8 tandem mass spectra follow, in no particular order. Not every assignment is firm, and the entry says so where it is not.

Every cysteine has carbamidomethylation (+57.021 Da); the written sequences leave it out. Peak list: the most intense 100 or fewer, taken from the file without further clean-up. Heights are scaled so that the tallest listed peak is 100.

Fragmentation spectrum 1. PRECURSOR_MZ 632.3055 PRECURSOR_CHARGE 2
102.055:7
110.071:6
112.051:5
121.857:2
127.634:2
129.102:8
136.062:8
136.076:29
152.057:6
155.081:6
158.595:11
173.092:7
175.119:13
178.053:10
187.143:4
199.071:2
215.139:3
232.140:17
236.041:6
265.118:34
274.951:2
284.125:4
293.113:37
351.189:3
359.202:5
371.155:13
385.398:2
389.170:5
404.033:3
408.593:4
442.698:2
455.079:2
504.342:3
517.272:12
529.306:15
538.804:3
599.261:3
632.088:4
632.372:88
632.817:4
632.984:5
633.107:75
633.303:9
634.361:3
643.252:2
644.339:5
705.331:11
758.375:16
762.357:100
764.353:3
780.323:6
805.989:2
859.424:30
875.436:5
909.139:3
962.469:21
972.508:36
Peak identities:
Imm-E 102.055
b2-H2O 155.081
b2 173.092
y1 175.119
y2 232.140
b3-H2O 284.125
b4-H2O 371.155
b4 389.170
y5 517.272
y7 705.331
y8 762.357
y9 875.436
y10 962.469
Sequence: ATESIGGMGLDGR [99%]
Monoisotopic mass: 1262.5925 Da

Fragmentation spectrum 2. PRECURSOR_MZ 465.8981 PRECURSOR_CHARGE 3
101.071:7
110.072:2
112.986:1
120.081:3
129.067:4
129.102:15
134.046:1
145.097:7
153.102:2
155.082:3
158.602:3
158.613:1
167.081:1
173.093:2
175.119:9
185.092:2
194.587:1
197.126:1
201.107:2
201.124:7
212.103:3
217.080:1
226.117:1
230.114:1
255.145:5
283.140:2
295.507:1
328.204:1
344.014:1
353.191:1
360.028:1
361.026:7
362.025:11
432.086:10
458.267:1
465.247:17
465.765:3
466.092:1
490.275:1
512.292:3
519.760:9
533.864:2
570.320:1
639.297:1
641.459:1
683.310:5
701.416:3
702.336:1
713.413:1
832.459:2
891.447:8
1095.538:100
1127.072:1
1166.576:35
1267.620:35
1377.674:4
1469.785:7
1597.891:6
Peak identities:
a2 101.071
Imm-F 120.081
b2 129.067
int AT-CO 145.097
int AT-H2O 155.082
int AT 173.093
y1 175.119
b3-H2O 212.103
b3 230.114
b4-H2O 283.140
y5²⁺ 353.191
y8²⁺ 519.760
y7 891.447
y9 1095.538
y10 1166.576
y11 1267.620
Sequence: GATAGFGECITRR [99%]
Monoisotopic mass: 1394.6725 Da

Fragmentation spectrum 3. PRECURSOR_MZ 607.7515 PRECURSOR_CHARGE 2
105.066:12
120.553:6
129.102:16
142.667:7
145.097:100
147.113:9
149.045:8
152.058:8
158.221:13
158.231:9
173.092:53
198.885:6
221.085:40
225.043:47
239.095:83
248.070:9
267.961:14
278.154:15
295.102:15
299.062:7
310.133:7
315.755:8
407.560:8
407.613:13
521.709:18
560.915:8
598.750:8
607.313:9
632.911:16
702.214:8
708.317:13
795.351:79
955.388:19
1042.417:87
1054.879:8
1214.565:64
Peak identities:
y1-H2O 129.102
a2 145.097
y1 147.113
b2 173.092
int SC 248.070
y2 278.154
y9²⁺ 521.709
prec-H2O²⁺ 598.750
y6 708.317
y7 795.351
y8 955.388
y9 1042.417
Sequence: TASCSCGNVMK [99%]
Monoisotopic mass: 1213.4890 Da

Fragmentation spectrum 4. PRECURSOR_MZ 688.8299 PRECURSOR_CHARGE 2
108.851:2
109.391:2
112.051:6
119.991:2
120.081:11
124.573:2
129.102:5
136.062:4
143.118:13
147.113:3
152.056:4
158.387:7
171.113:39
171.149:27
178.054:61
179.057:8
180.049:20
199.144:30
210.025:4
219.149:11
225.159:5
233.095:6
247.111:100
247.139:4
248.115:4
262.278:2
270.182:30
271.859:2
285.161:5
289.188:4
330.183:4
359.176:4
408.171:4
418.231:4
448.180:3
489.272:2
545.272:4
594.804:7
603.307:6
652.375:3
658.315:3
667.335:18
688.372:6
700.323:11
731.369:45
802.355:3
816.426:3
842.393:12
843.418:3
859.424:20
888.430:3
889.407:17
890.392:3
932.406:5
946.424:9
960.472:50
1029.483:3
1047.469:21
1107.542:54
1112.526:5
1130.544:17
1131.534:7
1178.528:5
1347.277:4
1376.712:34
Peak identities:
a2 171.149
b2 199.144
y2 247.111
y2 isotope 248.115
b3 330.183
y8 889.407
y9 946.424
y10-H2O 1029.483
y10 1047.469
b11-H2O 1112.526
b11 1130.544
y11 1178.528
Sequence: VVMTGPSKDNTPM [75%]

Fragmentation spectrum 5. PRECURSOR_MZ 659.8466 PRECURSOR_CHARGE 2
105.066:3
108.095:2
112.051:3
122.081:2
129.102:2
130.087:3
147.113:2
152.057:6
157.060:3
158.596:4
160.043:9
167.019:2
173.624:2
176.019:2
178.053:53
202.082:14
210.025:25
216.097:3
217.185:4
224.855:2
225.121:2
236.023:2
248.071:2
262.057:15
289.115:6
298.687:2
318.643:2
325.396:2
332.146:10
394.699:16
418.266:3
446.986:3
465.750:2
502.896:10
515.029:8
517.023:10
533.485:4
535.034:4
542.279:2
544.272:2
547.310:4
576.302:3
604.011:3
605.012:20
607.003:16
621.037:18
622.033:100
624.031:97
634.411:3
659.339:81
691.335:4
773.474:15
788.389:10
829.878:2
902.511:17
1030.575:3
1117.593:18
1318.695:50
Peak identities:
y1-H2O 129.102
y1-NH3 130.087
y1 147.113
b2 202.082
b3 289.115
y4 418.266
y5 547.310
y7 773.474
y8 902.511
y9 1030.575
y10 1117.593
Sequence: SNSQELLETGIK [90%]
Monoisotopic mass: 1317.6776 Da

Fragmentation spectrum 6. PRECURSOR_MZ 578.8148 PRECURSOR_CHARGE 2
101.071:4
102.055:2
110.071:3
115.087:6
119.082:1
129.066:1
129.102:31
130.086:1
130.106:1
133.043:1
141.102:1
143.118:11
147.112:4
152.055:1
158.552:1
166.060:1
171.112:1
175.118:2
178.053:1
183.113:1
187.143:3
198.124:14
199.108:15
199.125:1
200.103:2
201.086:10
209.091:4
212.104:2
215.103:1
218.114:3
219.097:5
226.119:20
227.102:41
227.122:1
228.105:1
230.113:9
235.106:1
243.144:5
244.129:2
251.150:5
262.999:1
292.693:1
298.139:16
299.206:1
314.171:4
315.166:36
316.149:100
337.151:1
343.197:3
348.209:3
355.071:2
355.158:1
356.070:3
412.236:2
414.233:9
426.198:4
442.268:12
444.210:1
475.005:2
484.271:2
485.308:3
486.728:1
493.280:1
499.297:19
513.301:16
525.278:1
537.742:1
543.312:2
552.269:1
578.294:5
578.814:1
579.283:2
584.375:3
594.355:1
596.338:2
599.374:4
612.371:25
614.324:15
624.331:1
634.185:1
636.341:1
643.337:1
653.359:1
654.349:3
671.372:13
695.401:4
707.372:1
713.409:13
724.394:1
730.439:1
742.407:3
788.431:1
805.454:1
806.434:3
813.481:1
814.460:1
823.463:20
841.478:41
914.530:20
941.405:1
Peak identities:
Imm-Q 101.071
a2 143.118
b2 171.112
y2-H2O 201.086
y2 219.097
y3-H2O 298.139
b3 299.206
int DVV 314.171
y3 316.149
int KDV 343.197
b7-H2O²⁺ 348.209
int QPQ(+0.98) 355.158
b8-H2O²⁺ 412.236
b4 414.233
y4-H2O 426.198
int KDVV 442.268
y4 444.210
a5 485.308
b5 513.301
b10-H2O²⁺ 525.278
prec²⁺ 578.814
a6 584.375
b6-H2O 594.355
b6 612.371
b7-H2O 695.401
b7 713.409
a8 813.481
b8-H2O 823.463
b8 841.478
Sequence: GIKDVVTQPQ(+0.98)A [95%]
Monoisotopic mass: 1155.6136 Da

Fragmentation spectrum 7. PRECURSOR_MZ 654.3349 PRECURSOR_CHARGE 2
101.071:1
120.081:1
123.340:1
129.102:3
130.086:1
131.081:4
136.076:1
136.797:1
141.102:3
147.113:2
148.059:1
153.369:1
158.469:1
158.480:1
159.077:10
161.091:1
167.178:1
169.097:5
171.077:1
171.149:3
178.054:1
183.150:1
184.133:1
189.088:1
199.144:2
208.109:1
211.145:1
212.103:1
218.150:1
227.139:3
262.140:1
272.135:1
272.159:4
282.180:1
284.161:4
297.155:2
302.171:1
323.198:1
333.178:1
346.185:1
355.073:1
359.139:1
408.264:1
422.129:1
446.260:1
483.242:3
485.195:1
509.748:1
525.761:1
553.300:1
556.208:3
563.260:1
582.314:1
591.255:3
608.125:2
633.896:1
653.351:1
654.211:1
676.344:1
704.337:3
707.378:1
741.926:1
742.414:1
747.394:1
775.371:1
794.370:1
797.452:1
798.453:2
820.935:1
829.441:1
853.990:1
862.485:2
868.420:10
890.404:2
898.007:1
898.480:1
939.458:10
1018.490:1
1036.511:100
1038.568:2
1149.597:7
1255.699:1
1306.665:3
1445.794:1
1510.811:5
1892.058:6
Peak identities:
Imm-F 120.081
y1-H2O 129.102
y1-NH3 130.086
a2 131.081
int PA-CO 141.102
y1 147.113
b2 159.077
int PA 169.097
int LP-CO 183.150
int LP 211.145
y2 262.140
b3 272.159
int ALP 282.180
y3 333.178
y4 446.260
int PAGW(+31.99)F 591.255
int PAGW(+31.99)FI 704.337
y6-NH3 794.370
y7 868.420
y8 939.458
y9 1036.511
y10 1149.597
Sequence: SALPAGW(+31.99)FIADK [85%]
Monoisotopic mass: 1306.6558 Da

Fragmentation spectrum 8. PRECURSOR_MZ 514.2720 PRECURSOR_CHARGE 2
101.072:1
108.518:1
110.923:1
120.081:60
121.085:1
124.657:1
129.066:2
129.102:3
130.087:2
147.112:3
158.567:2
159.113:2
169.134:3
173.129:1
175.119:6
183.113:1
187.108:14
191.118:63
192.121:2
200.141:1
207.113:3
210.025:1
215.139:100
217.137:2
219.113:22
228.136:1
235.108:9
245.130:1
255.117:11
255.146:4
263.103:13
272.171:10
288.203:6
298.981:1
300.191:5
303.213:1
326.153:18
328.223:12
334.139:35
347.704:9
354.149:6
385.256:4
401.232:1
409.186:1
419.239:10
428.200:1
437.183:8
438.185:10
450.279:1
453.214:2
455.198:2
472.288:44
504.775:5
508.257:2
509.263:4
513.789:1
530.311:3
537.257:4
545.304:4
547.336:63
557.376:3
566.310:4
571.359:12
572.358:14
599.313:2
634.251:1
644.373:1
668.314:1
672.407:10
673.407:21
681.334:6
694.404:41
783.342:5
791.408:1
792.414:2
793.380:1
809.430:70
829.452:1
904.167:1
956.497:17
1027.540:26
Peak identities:
Imm-F 120.081
Imm-F isotope 121.085
y1-H2O 129.102
y1-NH3 130.087
y1 147.112
a2 191.118
a2 isotope 192.121
b2 219.113
int FD-CO 235.108
int FP 245.130
int FD 263.103
y2 303.213
b3 334.139
y5²⁺ 347.704
int PFR 401.232
y3 450.279
y4-NH3 530.311
y4 547.336
y5 694.404
y6 809.430
y7 956.497
prec 1027.540
Sequence: AFDFPFRK [99%]
Monoisotopic mass: 1026.5287 Da

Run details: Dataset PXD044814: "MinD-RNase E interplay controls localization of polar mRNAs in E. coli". Source species: Escherichia coli. The study asks which proteins localize E. coli mRNAs to the cell poles. Polar transcripts tagged with MS2 binding sites, or an untagged binding-site control, were expressed in a minicell-producing strain. Proteins bound to MS2-GFP were pulled down from purified minicells with anti-GFP and identified by LC-MS/MS. The enzyme used for digestion was trypsin. Measurements were performed with Q Exactive Plus as the instrument. Where isotope peaks gave a fragment's charge, it was converted to its singly charged m/z.